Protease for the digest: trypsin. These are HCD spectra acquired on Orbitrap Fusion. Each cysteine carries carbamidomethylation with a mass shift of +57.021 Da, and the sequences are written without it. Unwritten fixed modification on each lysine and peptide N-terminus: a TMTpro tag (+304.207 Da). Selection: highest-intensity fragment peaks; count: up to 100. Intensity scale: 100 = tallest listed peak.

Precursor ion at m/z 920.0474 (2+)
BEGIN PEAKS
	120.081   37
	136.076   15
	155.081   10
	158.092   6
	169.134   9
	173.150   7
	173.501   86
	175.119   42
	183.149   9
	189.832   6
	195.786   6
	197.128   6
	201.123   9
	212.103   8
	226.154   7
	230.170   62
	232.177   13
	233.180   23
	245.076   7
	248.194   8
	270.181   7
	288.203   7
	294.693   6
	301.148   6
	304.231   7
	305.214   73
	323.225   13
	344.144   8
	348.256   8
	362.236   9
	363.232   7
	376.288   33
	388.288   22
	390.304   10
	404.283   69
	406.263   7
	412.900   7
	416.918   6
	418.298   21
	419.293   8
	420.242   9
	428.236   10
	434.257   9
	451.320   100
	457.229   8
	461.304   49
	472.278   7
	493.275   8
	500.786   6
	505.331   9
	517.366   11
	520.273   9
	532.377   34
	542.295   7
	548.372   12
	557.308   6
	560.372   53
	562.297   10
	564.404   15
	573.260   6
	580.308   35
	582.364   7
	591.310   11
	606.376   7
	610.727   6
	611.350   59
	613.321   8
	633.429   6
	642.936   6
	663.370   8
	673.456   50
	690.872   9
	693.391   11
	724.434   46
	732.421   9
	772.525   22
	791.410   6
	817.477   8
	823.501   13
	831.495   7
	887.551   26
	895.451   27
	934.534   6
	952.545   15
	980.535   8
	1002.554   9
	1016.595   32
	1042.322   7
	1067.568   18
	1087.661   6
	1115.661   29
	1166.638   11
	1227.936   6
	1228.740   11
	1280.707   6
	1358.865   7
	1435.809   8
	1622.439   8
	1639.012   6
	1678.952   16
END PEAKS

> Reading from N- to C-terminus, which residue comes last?
Lysine, i.e. K.

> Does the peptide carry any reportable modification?
No, none.

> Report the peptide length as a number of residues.
Number of residues: 11.

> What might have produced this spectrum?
{"VGVLVDEVICK": "99%"}

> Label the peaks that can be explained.
245.076 internal DE
270.181 internal GVL
305.214 tag ion
344.144 internal VDE
376.288 a1
404.283 b1
451.320 y1
457.229 internal LVDE
461.304 b2
532.377 a3
560.372 b3
611.350 y2
673.456 b4
724.434 y3
772.525 b5
823.501 y4
887.551 b6
934.534 y5-H2O
952.545 y5
1016.595 b7
1067.568 y6
1087.661 a8
1115.661 b8
1166.638 y7
1228.740 b9
1435.809 y10

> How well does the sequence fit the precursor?
Computed m/z 920.0489, giving -1.6 ppm error.